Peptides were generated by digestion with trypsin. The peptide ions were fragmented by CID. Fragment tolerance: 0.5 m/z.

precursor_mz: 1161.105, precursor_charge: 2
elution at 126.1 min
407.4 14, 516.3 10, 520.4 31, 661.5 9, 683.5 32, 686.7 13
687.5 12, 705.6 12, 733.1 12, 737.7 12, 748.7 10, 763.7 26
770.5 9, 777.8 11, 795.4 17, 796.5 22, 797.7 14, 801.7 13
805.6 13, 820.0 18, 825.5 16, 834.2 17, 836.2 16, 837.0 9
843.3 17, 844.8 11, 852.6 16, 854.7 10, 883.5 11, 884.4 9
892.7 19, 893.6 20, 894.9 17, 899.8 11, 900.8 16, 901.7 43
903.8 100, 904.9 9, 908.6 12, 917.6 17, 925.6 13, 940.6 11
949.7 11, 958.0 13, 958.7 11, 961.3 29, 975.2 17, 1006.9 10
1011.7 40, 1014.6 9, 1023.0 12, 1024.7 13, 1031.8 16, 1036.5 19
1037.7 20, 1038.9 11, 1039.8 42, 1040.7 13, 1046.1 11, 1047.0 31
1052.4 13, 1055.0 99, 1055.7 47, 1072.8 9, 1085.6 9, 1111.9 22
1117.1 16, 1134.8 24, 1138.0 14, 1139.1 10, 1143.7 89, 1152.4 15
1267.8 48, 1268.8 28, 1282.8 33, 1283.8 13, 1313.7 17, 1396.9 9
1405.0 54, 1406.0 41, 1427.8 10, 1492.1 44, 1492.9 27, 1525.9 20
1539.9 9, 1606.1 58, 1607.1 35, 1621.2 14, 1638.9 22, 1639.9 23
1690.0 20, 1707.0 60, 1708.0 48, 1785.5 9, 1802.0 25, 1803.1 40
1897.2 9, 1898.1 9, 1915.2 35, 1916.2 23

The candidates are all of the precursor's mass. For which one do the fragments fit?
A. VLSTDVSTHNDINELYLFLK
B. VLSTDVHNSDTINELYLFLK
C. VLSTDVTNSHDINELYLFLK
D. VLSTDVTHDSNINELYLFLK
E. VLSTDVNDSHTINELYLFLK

Option C. The number of matched b and y ions is 27 for A, 25 for B, 30 for C, 27 for D and 26 for E.

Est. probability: 99%
Matched peaks: y3 (407.4); y4 (520.4); y5 (683.5); y6 (796.5); y7 (925.6); y8 (1039.8); y10 (1267.8); y11 (1405.0); y12 (1492.1); y13 (1606.1); y14 (1707.0); y15^2+ (903.8); y16^2+ (961.3); y17^2+ (1011.7); y19^2+ (1111.9); b5 (516.3); b9 (917.6); b12 (1282.8); b13 (1396.9); b14 (1525.9); b15 (1638.9); b16 (1802.0); b16^2+ (901.7); b17 (1915.2); y7-NH3 (908.6); y9-H2O (1134.8); y14-NH3 (1690.0); b10-NH3 (1037.7); b17-H2O (1897.2); p-H2O^2+ (1152.4); y6 iso1 (797.7); y8 iso1 (1040.7); y10 iso1 (1268.8); b12 iso1 (1283.8); y11 iso1 (1406.0); y12 iso1 (1492.9); y13 iso1 (1607.1); b15 iso1 (1639.9); y14 iso1 (1708.0); b17 iso1 (1916.2)